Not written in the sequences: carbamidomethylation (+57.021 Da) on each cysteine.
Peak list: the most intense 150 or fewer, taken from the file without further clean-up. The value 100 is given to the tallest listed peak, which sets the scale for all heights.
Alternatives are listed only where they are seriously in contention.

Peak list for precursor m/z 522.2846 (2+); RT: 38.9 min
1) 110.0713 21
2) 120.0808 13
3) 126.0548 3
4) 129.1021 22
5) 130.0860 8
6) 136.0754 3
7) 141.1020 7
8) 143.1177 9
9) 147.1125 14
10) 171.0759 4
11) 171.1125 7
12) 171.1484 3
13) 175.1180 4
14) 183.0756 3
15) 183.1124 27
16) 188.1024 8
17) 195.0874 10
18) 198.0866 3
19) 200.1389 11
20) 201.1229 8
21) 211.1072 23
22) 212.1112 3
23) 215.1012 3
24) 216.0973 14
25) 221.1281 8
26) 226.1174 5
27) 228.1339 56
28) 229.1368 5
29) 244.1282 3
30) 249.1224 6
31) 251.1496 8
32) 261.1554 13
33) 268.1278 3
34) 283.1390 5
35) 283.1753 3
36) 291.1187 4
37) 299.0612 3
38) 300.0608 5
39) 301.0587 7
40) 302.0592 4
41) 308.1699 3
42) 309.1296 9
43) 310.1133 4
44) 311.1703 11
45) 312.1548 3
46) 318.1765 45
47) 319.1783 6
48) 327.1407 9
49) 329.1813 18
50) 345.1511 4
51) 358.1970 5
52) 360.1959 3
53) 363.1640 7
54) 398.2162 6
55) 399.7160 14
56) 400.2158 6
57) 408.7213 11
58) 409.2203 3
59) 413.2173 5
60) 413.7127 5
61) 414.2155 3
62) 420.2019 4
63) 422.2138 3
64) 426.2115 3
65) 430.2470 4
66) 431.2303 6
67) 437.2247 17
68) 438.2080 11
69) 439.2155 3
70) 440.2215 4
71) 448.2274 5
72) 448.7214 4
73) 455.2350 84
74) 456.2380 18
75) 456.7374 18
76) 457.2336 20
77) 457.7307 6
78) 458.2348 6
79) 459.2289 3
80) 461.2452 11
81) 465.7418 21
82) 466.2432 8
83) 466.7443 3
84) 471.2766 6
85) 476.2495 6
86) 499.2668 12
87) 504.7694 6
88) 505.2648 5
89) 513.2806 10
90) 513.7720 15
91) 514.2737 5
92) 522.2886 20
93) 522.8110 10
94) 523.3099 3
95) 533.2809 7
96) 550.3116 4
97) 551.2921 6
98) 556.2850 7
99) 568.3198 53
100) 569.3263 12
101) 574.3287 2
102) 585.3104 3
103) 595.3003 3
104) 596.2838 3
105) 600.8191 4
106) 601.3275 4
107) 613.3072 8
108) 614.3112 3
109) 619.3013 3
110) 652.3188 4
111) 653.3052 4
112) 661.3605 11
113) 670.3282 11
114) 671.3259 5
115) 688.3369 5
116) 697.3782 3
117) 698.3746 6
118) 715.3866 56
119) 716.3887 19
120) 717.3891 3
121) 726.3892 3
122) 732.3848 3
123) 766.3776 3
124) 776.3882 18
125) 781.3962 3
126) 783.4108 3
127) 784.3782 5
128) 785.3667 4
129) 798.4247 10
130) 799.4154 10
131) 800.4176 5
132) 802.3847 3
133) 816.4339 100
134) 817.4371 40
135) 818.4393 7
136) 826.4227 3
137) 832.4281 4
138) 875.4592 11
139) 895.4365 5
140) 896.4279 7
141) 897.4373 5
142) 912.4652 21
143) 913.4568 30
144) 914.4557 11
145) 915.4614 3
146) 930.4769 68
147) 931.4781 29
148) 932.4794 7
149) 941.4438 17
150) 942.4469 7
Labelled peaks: 147.1125 (y1), 261.1554 (y2), 318.1765 (y3), 455.2350 (y4), 568.3198 (y5), 715.3866 (y6), 358.1970 (y6²⁺), 816.4339 (y7), 408.7213 (y7²⁺), 930.4769 (y8), 465.7418 (y8²⁺), 228.1339 (b2), 329.1813 (b3), 476.2495 (b4), 726.3892 (b6), 783.4108 (b7), 129.1021 (y1-H2O), 130.0860 (y1-NH3), 244.1282 (y2-NH3), 437.2247 (y4-H2O), 438.2080 (y4-NH3), 551.2921 (y5-NH3), 798.4247 (y7-H2O), 799.4154 (y7-NH3), 399.7160 (y7-H2O²⁺), 912.4652 (y8-H2O), 913.4568 (y8-NH3), 456.7374 (y8-H2O²⁺), 457.2336 (y8-NH3²⁺), 211.1072 (b2-NH3), 311.1703 (b3-H2O), 312.1548 (b3-NH3), 440.2215 (b8-H2O²⁺), 200.1389 (a2), 513.2806 (prec-H2O²⁺), 513.7720 (prec-NH3²⁺), 188.1024 (int. NT-CO), 195.0874 (int. HG), 198.0866 (int. NT-H2O), 216.0973 (int. NT), 221.1281 (int. TF-CO), 249.1224 (int. TF), 251.1496 (int. IH), 308.1699 (int. IHG), 309.1296 (int. HGN), 363.1640 (int. NTF), 398.2162 (int. FIH), 422.2138 (int. IHGN), 499.2668 (int. TFIH), 110.0713 (imm(H)), 120.0808 (imm(F)), 212.1112 (b2-NH3 13C), 229.1368 (b2 13C), 319.1783 (y3 13C), 400.2158 (y7-H2O²⁺ 13C), 409.2203 (y7²⁺ 13C), 439.2155 (y4-NH3 13C), 456.2380 (y4 13C), 457.7307 (y8-NH3²⁺ 13C), 458.2348 (y8-NH3²⁺ 13C2), 466.2432 (y8²⁺ 13C), 466.7443 (y8²⁺ 13C2), 514.2737 (prec-NH3²⁺ 13C), 569.3263 (y5 13C), 716.3887 (y6 13C), 717.3891 (y6 13C2), 800.4176 (y7-NH3 13C), 817.4371 (y7 13C), 818.4393 (y7 13C2), 914.4557 (y8-NH3 13C), 915.4614 (y8-NH3 13C2), 931.4781 (y8 13C), 932.4794 (y8 13C2)
Best match: INTFIHGNK, probability 0.99
Modifications: none
Calculated mass: 1042.5560 Da
Matched intensity: 73%
Protein: Angiogenin (ANG, P03950)
Residues: 66-74
Measured neutral mass: 1042.555 Da

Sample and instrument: Derived from Homo sapiens. Frag. method: HCD.